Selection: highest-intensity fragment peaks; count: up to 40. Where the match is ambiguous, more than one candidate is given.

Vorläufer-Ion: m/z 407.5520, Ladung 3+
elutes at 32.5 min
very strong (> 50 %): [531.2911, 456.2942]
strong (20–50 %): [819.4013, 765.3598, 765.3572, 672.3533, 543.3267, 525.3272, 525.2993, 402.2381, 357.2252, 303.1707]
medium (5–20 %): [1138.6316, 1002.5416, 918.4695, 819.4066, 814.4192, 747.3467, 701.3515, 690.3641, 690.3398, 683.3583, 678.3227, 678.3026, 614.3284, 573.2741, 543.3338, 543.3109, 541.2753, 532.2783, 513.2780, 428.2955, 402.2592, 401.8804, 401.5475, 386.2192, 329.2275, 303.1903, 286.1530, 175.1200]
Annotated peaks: y1 at 175.12, y3 at 402.24, y4 at 531.29, y5 at 678.32, y6 at 765.36, b3 at 357.23, b4 at 456.29, b5 at 543.33, b6 at 690.36, b7 at 819.40, b8 at 918.47, y2-NH3 at 286.15, y4-H2O at 513.28, y5-CH4SO at 614.33, y6-H2O at 747.35, b6-H2O at 672.35, a3 at 329.23, a4 at 428.30, precursor-CH4SO+++ at 386.22, precursor-H2O+++ at 401.55, precursor-NH3+++ at 401.88
Best match: RSLVSM(+15.99)EVQR - confident
Backbone bonds with an ion: 7 of 9 | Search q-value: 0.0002 | Species: Fasciola hepatica

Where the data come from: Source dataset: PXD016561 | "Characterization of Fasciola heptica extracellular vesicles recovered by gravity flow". Species sampled: Fasciola hepatica. Sample details: material: extracellular vesicles from excretory-secretory products; time: adult stage, 5 h culture; extract: gravity flow dialysis isolation. Proteins were digested with trypsin.